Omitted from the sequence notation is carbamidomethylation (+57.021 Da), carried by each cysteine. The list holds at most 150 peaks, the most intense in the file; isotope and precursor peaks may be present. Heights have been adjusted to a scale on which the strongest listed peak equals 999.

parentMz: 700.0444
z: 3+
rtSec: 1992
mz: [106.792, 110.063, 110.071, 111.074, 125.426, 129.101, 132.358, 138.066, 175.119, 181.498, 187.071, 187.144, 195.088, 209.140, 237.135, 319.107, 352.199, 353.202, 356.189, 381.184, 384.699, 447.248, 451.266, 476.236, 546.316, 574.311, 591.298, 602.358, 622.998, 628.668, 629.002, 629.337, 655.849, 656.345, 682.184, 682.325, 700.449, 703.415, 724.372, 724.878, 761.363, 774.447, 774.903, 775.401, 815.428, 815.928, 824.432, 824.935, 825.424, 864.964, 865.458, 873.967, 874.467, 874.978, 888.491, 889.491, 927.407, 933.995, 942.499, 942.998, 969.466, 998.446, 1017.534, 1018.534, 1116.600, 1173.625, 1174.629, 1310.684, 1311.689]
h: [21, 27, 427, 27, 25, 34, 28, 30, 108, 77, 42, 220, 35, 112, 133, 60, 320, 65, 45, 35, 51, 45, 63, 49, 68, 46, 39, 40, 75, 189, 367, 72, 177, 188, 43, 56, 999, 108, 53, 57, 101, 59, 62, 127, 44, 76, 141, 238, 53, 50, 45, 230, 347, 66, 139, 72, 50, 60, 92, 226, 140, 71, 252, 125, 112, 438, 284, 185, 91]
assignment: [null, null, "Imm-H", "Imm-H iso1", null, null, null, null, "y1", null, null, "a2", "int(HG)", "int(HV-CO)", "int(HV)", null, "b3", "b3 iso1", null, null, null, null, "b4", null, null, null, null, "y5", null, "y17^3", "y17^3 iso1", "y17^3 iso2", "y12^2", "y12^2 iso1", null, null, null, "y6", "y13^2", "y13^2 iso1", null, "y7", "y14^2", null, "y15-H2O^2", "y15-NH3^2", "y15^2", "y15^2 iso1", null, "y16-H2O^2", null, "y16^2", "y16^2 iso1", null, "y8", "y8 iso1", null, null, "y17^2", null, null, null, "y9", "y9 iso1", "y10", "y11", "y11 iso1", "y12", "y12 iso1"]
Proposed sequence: TLHVVTHHGVENATQSVLR [0.99]
Elemental formula: C90H148N30O28 | Bond coverage: 14 of 18 | Organism: Toxoplasma gondii | Neutral mass: 2097.111 Da | Order not fixed by the main ion series: T1-L2, Q15-L18

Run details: Species sampled: Toxoplasma gondii ME49. Sample details: strain: ME49; extract: in-gel tryptic digest. Proteolysis was carried out with trypsin. The instrument was Orbitrap Eclipse.